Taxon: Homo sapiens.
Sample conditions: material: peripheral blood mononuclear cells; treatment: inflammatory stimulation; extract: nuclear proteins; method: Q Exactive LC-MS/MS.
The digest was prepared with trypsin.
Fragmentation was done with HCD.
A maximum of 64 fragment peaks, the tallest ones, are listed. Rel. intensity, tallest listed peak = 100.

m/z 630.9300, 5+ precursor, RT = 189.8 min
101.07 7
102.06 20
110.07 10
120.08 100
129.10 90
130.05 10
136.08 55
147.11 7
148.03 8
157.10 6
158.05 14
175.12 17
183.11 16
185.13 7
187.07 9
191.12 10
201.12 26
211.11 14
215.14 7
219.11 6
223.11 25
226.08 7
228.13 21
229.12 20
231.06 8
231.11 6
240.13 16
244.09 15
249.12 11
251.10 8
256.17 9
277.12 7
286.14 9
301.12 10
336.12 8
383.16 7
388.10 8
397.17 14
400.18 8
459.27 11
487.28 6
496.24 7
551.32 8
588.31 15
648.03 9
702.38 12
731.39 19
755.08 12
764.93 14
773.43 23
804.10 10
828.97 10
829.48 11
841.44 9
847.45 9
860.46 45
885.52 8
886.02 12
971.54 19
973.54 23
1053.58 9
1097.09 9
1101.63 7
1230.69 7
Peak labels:
175.12,y1 +R
459.27,y4 +ING
588.31,y5 +E
773.43,y7 +GK
860.46,y8 +S
973.54,y9 +L
487.28,y9^2
1101.63,y10 +K
551.32,y10^2
1230.69,y11 +E
764.93,y14^2 +NAI
828.97,y15^2 +K
885.52,y16^2 +L
971.54,y18^2 +GD
648.03,y18^3
702.38,y19^3 +Y
731.39,y20^3 +S
755.08,y21^3 +A
804.10,y22^3 +F
228.13,b2 +LN
211.11,b2-NH3
397.17,b4-NH3
496.24,b5-NH3
129.10,internal-GV-CO
157.10,internal-GV
183.11,internal-LS-H2O
185.13,internal-AI
187.07,internal-EG
191.12,internal-FA-CO
201.12,internal-LS
219.11,internal-FA
223.11,internal-SY-CO
226.08,internal-NE-H2O
229.12,internal-VE
244.09,internal-NE
249.12,internal-EF-CO
251.10,internal-SY
256.17,internal-GVV
277.12,internal-EF
286.14,internal-EGV
301.12,internal-NEG
336.12,internal-YGD
400.18,internal-NEGV
102.06,immonium E
120.08,immonium F
136.08,immonium Y
829.48,y15^2 M+1
886.02,y16^2 M+1
First choice: LNEGVVEFASYGDLKNAIEKLSGKEINGR (strong)
Mass error: -7.0 ppm
Backbone bonds with an ion: 17 of 28
Taxon: Homo sapiens
Neutral mass: 3149.614 Da
Stretches of unproven order: L1-N2, E3-E7, G12-D13, N16-I18, G23-K24, I26-G28